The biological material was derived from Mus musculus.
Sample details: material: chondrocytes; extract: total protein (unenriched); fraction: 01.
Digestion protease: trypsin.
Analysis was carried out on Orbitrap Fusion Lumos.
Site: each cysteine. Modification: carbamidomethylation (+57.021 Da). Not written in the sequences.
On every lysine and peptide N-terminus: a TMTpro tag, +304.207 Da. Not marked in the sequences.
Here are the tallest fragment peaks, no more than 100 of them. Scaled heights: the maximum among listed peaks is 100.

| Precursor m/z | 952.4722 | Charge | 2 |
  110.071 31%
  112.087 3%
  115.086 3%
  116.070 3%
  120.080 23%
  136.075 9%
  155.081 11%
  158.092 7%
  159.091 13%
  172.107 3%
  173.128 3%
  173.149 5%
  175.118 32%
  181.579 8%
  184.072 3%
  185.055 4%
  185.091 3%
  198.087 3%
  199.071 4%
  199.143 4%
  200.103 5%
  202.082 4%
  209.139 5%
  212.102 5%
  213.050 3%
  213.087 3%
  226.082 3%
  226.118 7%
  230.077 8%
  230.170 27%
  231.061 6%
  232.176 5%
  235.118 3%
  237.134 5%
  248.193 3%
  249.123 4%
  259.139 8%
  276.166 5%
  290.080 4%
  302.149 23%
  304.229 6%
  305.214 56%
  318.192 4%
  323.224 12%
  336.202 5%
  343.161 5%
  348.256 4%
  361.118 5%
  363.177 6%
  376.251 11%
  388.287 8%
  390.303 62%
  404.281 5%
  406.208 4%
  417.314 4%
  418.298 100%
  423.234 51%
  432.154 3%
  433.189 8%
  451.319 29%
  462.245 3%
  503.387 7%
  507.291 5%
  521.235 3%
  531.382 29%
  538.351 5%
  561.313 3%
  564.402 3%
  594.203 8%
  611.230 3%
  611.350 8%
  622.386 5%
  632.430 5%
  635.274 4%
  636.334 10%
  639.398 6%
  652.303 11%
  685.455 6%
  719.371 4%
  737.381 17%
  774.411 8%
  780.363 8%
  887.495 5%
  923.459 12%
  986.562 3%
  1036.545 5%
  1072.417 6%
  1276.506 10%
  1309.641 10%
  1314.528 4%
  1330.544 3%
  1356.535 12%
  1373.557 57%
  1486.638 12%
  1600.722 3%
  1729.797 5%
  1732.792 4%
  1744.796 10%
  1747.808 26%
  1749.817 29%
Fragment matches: 112.087 -> immonium R-NH3, 120.080 -> immonium F, 155.081 -> int PG, 158.092 -> y1-NH3, 175.118 -> y1, 230.077 -> int GGD, 249.123 -> int FT, 259.139 -> y2-NH3, 276.166 -> y2, 290.080 -> int CQ(+0.98), 302.149 -> int PGF, 305.214 -> intact tag, 390.303 -> a1, 406.208 -> y3-NH3, 418.298 -> b1, 423.234 -> y3, 433.189 -> int PGFM, 503.387 -> a2, 521.235 -> y4-NH3, 531.382 -> b2, 635.274 -> y6-NH3, 652.303 -> y6, 685.455 -> b4, 1072.417 -> y9, 1276.506 -> y11, 1356.535 -> y12-NH3, 1373.557 -> y12, 1486.638 -> y13
Plausible peptides:
#1 IIPGFMCQ(+0.98)GGDFTR [tentative, 50%]